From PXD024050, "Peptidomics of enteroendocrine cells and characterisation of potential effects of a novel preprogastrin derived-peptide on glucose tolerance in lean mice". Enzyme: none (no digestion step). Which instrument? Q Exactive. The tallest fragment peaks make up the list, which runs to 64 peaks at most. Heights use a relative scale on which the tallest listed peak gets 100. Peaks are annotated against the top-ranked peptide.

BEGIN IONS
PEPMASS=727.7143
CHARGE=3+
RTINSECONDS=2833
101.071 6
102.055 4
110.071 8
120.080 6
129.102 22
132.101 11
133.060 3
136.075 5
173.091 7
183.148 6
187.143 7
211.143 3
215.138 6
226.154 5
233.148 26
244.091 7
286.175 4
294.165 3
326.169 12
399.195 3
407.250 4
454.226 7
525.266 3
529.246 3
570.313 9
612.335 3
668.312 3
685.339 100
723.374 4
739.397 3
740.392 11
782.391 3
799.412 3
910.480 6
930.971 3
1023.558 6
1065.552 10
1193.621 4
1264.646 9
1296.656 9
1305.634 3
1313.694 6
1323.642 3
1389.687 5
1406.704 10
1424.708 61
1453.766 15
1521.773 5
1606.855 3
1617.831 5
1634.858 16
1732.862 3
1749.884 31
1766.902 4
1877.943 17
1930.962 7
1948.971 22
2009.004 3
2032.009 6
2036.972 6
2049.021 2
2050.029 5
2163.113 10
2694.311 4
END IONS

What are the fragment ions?
132.101: y1+ +I | 233.148: y2+ +T | 294.165: b2+ +RH | 407.250: b3+ +L | 570.313: b4+ +Y | 685.339: b5+ +D | 782.391: b6+ +P | 910.480: b7+ +K | 1296.656: b11+ | 1521.773: b13+ +QP | 1634.858: b14+ +L | 1749.884: b15+ +D | 1877.943: b16+ +Q | 1948.971: b17+ +A | 2050.029: b18+ +T | 215.138: y2-H2O+ | 286.175: y3-H2O+ | 739.397: y7-H2O+ | 668.312: b5-NH3+ | 1406.704: b12-H2O+ | 1617.831: b14-NH3+ | 1732.862: b15-NH3+ | 1930.962: b17-H2O+ | 2032.009: b18-H2O+ | 1606.855: a14+ | 173.091: int(AT) | 183.148: int(PL-CO) | 211.143: int(PL) | 226.154: int(PK) | 244.091: int(DQ) | 326.169: int(PLD) | 454.226: int(DQPL) | 525.266: int(PLDQA) | 612.335: int(PKLGTD) | 101.071: immonium Q | 110.071: immonium H | 136.075: immonium Y

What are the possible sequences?
1) RHLYDPKLGTDQPLDQATI [99%]

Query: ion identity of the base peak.
mz=685.339; ion=b5+; description=the first 5 residues (RHLYD), charge 1+

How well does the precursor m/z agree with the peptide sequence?
Against the calculated m/z of 727.7148, the error is -0.7 ppm.

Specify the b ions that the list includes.
b2, b3, b4, b5, b6, b7, b11, b13, b14, b15, b16, b17 and b18.

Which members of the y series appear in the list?
y1 and y2.